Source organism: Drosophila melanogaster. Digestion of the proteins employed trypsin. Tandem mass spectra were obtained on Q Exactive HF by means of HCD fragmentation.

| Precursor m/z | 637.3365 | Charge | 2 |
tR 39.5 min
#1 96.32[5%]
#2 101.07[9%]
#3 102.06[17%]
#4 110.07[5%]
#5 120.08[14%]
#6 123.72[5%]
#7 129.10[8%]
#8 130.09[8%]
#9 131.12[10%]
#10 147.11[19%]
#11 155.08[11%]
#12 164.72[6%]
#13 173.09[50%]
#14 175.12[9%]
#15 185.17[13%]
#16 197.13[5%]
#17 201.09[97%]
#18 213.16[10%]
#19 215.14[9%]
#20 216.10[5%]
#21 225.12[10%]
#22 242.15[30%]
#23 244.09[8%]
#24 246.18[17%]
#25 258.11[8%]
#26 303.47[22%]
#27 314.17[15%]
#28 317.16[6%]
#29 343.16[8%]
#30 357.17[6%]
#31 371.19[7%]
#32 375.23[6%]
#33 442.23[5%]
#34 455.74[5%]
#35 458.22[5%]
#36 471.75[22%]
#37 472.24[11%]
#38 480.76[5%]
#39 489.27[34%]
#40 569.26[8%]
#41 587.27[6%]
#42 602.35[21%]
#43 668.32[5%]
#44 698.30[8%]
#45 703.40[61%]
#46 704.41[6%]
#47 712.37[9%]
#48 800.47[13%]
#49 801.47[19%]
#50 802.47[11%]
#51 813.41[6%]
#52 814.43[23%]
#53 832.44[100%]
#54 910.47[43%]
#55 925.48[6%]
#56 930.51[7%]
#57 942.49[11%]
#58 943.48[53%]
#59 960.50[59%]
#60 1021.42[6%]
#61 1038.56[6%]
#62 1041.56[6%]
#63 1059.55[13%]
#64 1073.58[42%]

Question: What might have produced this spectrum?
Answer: AELQETINEVK
ID confidence: 0.99
Alternative assignments: none in contention

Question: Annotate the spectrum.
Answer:
* 101.07 = Imm-Q
* 102.06 = Imm-E
* 129.10 = y1-H2O+
* 130.09 = y1-NH3+
* 147.11 = y1+
* 173.09 = a2+
* 197.13 = int TI-H2O
* 201.09 = b2+
* 215.14 = int TI
* 216.10 = int NE-CO
* 242.15 = int LQ
* 244.09 = int NE
* 246.18 = y2+
* 258.11 = int QE
* 314.17 = b3+
* 343.16 = int NEV
* 357.17 = int INE
* 371.19 = int ELQ
* 375.23 = y3+
* 442.23 = b4+
* 471.75 = y8-H2O++
* 472.24 = y4-NH3+
* 480.76 = y8++
* 489.27 = y4+
* 602.35 = y5+
* 703.40 = y6+
* 814.43 = y7-H2O+
* 832.44 = y7+
* 942.49 = y8-H2O+
* 943.48 = y8-NH3+
* 960.50 = y8+
* 1073.58 = y9+

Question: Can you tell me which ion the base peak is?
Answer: Peak m/z 832.44 -> y7+: the last 7 residues (ETINEVK), charge 1+.

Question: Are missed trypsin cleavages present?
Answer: The peptide contains none.

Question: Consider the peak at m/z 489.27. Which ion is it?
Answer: Peak at m/z 489.27, assigned y4+: the last 4 residues (NEVK), charge 1+.